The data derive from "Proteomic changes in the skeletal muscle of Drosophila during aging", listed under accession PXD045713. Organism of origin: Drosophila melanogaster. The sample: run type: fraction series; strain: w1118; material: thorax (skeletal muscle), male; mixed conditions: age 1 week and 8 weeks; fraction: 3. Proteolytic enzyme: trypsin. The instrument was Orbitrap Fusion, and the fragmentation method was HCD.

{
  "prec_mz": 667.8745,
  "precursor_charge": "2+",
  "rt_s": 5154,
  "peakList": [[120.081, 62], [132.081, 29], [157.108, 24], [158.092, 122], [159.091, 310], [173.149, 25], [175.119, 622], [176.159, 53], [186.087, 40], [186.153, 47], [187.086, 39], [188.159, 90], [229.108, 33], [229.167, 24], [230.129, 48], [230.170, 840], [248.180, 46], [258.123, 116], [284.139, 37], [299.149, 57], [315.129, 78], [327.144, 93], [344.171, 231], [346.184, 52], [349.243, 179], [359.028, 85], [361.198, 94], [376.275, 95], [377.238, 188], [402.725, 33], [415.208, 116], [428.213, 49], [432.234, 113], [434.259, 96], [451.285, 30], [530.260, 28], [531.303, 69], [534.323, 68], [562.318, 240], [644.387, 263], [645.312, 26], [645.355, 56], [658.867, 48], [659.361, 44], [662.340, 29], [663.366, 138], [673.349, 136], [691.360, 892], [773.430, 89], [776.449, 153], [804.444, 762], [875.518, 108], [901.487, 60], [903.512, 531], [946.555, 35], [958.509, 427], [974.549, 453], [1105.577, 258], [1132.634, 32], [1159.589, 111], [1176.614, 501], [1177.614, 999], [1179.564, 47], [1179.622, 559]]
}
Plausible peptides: {"(tmt)-FGQELVAWR": 0.99}
Elemental formula: C60[13C]4H96N15[15N]O15; Calculated monoisotopic mass: 1333.7346 Da; Bond coverage: 8 of 8; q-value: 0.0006; Neutral mass: 1333.734 Da
Fragment assignments: 691.360: b4; 230.170: tag ion; 804.444: b5; 175.119: y1; 903.512: b6; 974.549: b7; 958.509: y8; 159.091: imm(W); 644.387: y5; 562.318: b3; 344.171: y2-17; 377.238: b1; 349.243: a1; 776.449: a5; 663.366: a4; 673.349: b4-18; 158.092: y1-17; 258.123: internal AW; 415.208: y3-17; 432.234: y3; 875.518: a6; 434.259: b2; 361.198: y2; 773.430: y6; 315.129: internal GQE; 531.303: y4; 534.323: a3; 120.081: imm(F); 901.487: y7; 428.213: internal GQEL; 658.867: parent-18(2+); 230.129: internal AW-28; 659.361: parent-17(2+); 186.087: internal GQ; 946.555: a7; 157.108: y1-18